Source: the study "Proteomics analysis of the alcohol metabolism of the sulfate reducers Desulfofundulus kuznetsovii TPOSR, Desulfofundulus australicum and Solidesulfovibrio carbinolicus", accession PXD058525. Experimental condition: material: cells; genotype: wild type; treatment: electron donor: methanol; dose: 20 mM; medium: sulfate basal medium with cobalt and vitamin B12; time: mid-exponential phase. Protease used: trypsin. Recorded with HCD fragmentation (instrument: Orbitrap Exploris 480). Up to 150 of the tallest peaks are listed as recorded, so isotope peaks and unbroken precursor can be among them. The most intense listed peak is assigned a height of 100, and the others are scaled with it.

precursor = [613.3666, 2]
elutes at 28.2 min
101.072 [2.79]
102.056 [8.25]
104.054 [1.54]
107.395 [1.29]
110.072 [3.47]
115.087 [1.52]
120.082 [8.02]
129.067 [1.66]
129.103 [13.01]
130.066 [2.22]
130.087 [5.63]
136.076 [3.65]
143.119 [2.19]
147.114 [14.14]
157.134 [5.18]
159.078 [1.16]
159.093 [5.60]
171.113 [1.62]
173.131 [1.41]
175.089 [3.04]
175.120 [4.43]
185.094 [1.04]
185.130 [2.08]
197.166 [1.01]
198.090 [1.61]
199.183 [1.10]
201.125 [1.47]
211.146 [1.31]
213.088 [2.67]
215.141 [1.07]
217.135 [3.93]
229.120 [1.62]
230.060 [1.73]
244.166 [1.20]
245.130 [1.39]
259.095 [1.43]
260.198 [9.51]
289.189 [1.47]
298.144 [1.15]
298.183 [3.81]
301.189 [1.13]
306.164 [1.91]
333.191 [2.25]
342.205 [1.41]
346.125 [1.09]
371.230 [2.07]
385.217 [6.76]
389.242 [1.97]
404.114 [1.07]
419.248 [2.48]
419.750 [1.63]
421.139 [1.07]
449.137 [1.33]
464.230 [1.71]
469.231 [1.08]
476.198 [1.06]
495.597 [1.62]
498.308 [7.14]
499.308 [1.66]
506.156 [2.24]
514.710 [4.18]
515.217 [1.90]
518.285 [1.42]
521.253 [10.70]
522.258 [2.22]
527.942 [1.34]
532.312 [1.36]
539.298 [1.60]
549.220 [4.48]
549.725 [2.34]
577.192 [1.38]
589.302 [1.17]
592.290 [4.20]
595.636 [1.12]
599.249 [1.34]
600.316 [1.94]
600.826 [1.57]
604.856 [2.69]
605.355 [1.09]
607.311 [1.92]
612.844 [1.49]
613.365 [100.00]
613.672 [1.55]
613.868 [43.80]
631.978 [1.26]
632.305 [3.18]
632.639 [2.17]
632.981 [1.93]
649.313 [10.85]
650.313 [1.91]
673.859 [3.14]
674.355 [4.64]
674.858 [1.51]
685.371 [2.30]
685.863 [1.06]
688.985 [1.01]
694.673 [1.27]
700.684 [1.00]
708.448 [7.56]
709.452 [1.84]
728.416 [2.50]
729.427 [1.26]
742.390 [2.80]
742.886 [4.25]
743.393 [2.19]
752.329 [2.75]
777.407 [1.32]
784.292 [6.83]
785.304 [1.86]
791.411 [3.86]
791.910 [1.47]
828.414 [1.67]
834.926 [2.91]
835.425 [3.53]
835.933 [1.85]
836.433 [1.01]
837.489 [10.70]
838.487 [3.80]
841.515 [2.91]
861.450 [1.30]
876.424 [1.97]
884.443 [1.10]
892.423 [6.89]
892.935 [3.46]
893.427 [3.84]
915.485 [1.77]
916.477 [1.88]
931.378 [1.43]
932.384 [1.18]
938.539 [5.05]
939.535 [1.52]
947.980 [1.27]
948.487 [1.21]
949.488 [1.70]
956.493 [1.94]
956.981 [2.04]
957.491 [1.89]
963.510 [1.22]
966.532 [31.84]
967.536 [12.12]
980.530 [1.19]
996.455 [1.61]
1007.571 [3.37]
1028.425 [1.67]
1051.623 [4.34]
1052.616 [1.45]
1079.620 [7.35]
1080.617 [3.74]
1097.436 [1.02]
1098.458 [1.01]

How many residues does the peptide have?
Residues: 10.

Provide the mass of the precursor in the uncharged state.
(m/z − 1.00728) × 2 = 1224.719 Da.

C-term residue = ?
K = lysine.

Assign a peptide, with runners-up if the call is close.
RLDIPLEEIK 99%

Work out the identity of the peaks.
147.114 is y1 | 260.198 is y2 | 389.242 is y3 | 518.285 is y4 | 728.416 is y6 | 841.515 is y7 | 385.217 is b3 | 498.308 is b4 | 298.183 is b5^2 | 708.448 is b6 | 837.489 is b7 | 419.248 is b7^2 | 966.532 is b8 | 1079.620 is b9 | 129.103 is y1-H2O | 130.087 is y1-NH3 | 371.230 is y3-H2O | 938.539 is y8-H2O | 1051.623 is y9-H2O | 604.856 is prec-NH3^2 | 613.365 is prec^2 | 342.205 is int. LDI | 469.231 is int. PLEE | 102.056 is imm E | 419.750 is b7^2+i | 499.308 is b4+i | 605.355 is prec-NH3^2+i | 613.868 is prec^2+i | 709.452 is b6+i | 838.487 is b7+i | 939.535 is y8-H2O+i | 967.536 is b8+i | 1080.617 is b9+i

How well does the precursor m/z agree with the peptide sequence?
The m/z calculates to 613.3612, so the error is +8.9 ppm.

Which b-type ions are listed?
b3, b4, b5, b6, b7, b8 and b9.

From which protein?
Molybdopterin synthase sulfur carrier subunit (C3Y92_12145, A0A4P6I282, Solidesulfovibrio carbinolicus), residues 36 to 45.

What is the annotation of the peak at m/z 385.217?
The signal at m/z 385.217 is annotated b3: the first 3 residues (RLD), charge 1+.